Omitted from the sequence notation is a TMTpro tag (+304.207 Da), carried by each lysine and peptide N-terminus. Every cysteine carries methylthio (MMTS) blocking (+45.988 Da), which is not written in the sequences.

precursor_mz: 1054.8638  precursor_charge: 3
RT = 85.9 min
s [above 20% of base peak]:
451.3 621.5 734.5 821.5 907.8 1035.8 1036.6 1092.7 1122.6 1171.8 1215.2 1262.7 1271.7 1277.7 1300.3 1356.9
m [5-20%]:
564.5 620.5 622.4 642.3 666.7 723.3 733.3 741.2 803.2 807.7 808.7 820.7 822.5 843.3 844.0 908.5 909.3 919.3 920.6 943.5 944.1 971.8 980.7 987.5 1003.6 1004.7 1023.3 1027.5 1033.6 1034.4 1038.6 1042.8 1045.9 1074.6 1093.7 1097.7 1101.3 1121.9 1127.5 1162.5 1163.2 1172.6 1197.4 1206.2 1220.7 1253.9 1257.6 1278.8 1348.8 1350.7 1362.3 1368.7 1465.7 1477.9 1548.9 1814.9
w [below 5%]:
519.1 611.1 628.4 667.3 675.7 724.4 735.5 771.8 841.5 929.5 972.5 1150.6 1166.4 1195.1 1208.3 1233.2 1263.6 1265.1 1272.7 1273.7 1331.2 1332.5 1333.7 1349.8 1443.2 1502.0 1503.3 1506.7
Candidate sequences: {"AHEPTYFTVDCAEAGQGDVSIGIK": "99%"}
Chemical formula: C126[13C]14H218N30[15N]4O44S2; Calculated monoisotopic mass: 3161.5659 Da; Intensity explained: 69%; Backbone bonds with an ion: 17 of 23; Protein: Filamin-A (FLNA, P21333); Protein's organism: Homo sapiens; Precursor neutral mass: 3161.570 Da; Order taken from the database: A1-E3, P4-Y6, T8-V9, G17-D18
Fragment matches: [(451.3, "y1"), (564.5, "y2"), (621.5, "y3"), (622.4, "y3+i"), (642.3, "b3"), (733.3, "b10^2"), (734.5, "y4"), (735.5, "y4+i"), (821.5, "y5"), (822.5, "y5+i"), (843.3, "b12^2"), (907.8, "b13^2"), (920.6, "y6"), (943.5, "b14^2"), (971.8, "b15^2"), (1003.6, "b6"), (1035.8, "b16^2 or y7"), (1074.6, "y8-18"), (1092.7, "y8"), (1093.7, "y8+i"), (1121.9, "b18^2"), (1150.6, "b7"), (1162.5, "b19-18^2 or y19^2"), (1171.8, "b19^2"), (1206.2, "b20-18^2"), (1215.2, "b20^2"), (1220.7, "y9"), (1262.7, "b21-18^2"), (1271.7, "b21^2"), (1277.7, "y10"), (1278.8, "y10+i"), (1300.3, "b22^2"), (1348.8, "y11"), (1349.8, "y11+i"), (1350.7, "b9"), (1356.9, "b23^2"), (1465.7, "b10"), (1477.9, "y12"), (1548.9, "y13"), (1814.9, "b13")]

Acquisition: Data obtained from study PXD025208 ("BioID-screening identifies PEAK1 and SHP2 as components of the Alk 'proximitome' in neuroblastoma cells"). The sample is from Homo sapiens. Recorded for this sample: strain: neuroblastoma cell line expressing inducible ALK-BirA*; material: cells; extract: streptavidin pull-down of biotinylated proteins. Digestion was done with trypsin. Which instrument and fragmentation? Orbitrap Fusion Lumos and CID. Expect fragment mass errors of up to 0.5 m/z.